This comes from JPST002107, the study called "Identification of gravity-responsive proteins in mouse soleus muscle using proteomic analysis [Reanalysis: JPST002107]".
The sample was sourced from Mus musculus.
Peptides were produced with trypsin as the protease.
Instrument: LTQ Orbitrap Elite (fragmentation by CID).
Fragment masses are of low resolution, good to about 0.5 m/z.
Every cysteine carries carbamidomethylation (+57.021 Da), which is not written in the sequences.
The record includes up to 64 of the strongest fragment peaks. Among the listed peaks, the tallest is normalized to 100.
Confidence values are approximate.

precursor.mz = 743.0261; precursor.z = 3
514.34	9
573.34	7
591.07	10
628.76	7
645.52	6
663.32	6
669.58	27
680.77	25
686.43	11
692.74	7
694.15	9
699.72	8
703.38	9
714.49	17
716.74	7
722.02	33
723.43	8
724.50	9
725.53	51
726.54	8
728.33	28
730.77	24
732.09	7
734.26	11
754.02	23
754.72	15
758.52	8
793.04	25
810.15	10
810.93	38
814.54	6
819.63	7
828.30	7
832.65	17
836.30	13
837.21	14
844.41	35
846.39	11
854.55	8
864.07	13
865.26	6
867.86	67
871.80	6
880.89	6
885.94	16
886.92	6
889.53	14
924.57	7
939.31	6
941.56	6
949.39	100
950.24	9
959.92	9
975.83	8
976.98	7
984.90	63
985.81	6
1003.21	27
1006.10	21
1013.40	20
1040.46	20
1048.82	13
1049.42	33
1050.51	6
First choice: not identified
Observed mass: 2226.056 Da